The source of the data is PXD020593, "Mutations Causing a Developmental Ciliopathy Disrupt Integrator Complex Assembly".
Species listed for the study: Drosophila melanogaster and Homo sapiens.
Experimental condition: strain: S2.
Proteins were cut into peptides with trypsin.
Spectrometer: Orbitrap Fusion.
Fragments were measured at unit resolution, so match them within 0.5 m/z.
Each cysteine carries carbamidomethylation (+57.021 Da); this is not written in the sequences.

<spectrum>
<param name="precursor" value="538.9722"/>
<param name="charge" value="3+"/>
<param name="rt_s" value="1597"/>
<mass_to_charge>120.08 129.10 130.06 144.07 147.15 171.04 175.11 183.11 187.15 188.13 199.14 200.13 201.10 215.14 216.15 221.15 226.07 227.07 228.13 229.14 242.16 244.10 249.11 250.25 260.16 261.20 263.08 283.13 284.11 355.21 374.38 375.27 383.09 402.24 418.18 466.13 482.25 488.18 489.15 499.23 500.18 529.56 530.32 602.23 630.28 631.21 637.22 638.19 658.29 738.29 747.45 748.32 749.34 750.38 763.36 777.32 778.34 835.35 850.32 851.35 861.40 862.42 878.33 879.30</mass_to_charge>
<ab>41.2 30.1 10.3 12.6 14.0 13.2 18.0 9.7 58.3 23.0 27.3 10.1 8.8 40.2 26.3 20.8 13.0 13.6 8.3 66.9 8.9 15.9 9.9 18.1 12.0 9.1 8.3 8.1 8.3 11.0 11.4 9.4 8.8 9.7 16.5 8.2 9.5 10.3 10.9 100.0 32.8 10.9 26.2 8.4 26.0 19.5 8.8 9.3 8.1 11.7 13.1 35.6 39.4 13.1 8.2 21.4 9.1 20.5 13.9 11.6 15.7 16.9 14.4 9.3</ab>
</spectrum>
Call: LKLPGEVTFMPLNR (0.99)
Formula: C74H123N19O19S; Cleavages seen: 9 of 13; Order taken from the database: L1-K2, P4-E6, L12-N13
Peak identities: y1 (175.11), y3 (402.24), y4 (499.23), y4^2 (250.25), y5 (630.28), y6 (777.32), y7 (878.33), y8^2 (489.15), b2 (242.16), b3 (355.21), y4-NH3 (482.25), imm. F (120.08), y4 M+1 (500.18), y6 M+1 (778.34), y7 M+1 (879.30)